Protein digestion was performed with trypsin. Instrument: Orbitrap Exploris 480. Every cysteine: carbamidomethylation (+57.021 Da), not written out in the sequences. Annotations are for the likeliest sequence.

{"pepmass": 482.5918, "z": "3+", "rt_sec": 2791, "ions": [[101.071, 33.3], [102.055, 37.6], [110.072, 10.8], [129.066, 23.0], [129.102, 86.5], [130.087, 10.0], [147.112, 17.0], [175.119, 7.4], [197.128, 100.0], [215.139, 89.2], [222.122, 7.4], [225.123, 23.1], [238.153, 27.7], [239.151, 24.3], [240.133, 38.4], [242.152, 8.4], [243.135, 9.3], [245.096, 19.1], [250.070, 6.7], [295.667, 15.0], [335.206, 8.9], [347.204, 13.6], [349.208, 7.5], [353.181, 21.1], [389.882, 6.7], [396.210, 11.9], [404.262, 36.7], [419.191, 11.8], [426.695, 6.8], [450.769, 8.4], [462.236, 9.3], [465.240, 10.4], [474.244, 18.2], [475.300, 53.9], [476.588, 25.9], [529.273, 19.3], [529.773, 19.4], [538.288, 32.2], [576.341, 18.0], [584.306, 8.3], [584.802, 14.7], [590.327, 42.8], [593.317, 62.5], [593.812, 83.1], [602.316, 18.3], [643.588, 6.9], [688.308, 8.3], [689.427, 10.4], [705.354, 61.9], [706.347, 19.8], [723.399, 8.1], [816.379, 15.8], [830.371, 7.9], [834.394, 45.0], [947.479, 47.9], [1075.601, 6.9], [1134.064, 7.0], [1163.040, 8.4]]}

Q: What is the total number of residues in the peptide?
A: It contains 12 residues.

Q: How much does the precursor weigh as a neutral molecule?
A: It is 1444.754 Da, since (m/z − 1.00728) × 3 gives that value.

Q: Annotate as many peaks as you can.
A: a2 at 215.139, y1-H2O at 129.102, y10-NH3 2+ at 593.812, y10-H2O 2+ at 593.317, y6 at 705.354, y4 at 475.300, y8 at 947.479, y7 at 834.394, y5 at 590.327, a1 at 102.055, y3 at 404.262, Imm-Q at 101.071, y9 2+ at 538.288, y4 2+ at 238.153, parent-H2O 3+ at 476.588, b2-H2O at 225.123, y6 2+ at 353.181, y9-NH3 2+ at 529.773, y10 2+ at 602.316, y8 2+ at 474.244, y1 at 147.112, y7-H2O at 816.379, y5 2+ at 295.667, y8-H2O 2+ at 465.240, y1-NH3 at 130.087, b2 at 243.135, int IQ at 242.152, b6-H2O at 723.399

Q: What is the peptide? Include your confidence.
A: EIQKLEDDATRK
Assignment confidence: almost certain

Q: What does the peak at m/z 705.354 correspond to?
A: m/z 705.354 is y6: the last 6 residues (DDATRK), charge 1+.

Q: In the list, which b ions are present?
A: b2.

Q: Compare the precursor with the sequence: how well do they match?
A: Expected m/z 482.5913; deviation +1.0 ppm.